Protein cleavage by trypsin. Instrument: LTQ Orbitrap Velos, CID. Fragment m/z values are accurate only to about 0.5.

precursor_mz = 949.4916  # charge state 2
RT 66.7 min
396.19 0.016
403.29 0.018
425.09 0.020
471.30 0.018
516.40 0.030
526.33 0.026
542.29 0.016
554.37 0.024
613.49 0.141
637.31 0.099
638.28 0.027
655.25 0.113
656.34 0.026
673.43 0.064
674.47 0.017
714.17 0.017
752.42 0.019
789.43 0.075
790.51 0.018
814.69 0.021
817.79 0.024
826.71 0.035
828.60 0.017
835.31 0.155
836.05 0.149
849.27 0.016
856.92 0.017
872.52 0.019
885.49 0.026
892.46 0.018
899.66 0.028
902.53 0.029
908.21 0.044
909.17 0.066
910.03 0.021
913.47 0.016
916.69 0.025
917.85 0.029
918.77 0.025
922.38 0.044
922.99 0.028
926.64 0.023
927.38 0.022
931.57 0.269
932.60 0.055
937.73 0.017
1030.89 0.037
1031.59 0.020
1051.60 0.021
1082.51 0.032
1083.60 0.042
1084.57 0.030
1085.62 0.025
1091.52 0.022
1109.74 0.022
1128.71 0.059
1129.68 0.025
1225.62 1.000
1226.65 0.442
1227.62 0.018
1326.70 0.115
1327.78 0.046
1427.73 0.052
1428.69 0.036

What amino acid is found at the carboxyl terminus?
R (arginine).

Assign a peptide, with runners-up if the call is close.
EVLETTPPELSADIIDR
ID confidence: near certain

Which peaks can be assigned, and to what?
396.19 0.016 none
403.29 0.018 y(3)
425.09 0.020 none
471.30 0.018 b(4)
516.40 0.030 none
526.33 0.026 none
542.29 0.016 none
554.37 0.024 b(5)-H2O
613.49 0.141 y(11)++
637.31 0.099 none
638.28 0.027 none
655.25 0.113 b(6)-H2O
656.34 0.026 none
673.43 0.064 b(6)
674.47 0.017 b(6) iso1
714.17 0.017 none
752.42 0.019 b(7)-H2O
789.43 0.075 y(7)
790.51 0.018 y(7) iso1
814.69 0.021 none
817.79 0.024 none
826.71 0.035 none
828.60 0.017 none
835.31 0.155 y(15)++
836.05 0.149 none
849.27 0.016 none
856.92 0.017 none
872.52 0.019 none
885.49 0.026 y(8)-NH3
892.46 0.018 none
899.66 0.028 none
902.53 0.029 y(8)
908.21 0.044 none
909.17 0.066 none
910.03 0.021 none
913.47 0.016 none
916.69 0.025 none
917.85 0.029 none
918.77 0.025 none
922.38 0.044 none
922.99 0.028 none
926.64 0.023 none
927.38 0.022 none
931.57 0.269 none
932.60 0.055 none
937.73 0.017 none
1030.89 0.037 none
1031.59 0.020 y(9)
1051.60 0.021 none
1082.51 0.032 none
1083.60 0.042 none
1084.57 0.030 none
1085.62 0.025 none
1091.52 0.022 b(10)-H2O
1109.74 0.022 none
1128.71 0.059 y(10)
1129.68 0.025 y(10) iso1
1225.62 1.000 y(11)
1226.65 0.442 y(11) iso1
1227.62 0.018 none
1326.70 0.115 y(12)
1327.78 0.046 y(12) iso1
1427.73 0.052 y(13)
1428.69 0.036 y(13) iso1

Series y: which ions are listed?
y3, y7, y8, y9, y10, y11, y12, y13 and y15.

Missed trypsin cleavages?
None.

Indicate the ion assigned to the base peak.
What appears at m/z 1225.62 is y(11), namely the last 11 residues (PPELSADIIDR), charge 1+.

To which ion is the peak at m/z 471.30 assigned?
The ion at m/z 471.30 is b(4), corresponding to the first 4 residues (EVLE), charge 1+.